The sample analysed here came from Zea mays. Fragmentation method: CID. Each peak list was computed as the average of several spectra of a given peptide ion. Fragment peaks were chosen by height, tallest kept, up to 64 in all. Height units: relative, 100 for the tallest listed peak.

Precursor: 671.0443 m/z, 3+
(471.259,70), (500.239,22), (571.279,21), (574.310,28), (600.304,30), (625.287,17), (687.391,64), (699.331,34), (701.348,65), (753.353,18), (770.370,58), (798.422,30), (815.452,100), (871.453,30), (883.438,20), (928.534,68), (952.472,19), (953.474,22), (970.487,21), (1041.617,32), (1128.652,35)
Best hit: SQVNAAAGAISLIQLQEGIK (99%)
Monoisotopic mass: 2010.1110 Da; Intensity explained: 76%; Stretches of unproven order: S1-A5, A7-G8, Q16-K20
Matched peaks: y5 574.31; y6 687.39; y7 815.45; y8 928.53; y9 1041.62; y10 1128.65; b5 500.24; b6 571.28; b8 699.33; b9 770.37; b10 883.44; b11 970.49; y7-NH3 798.42; b7-NH3 625.29; b9-NH3 753.35; b11-H2O 952.47; b11-H2O isotope 953.47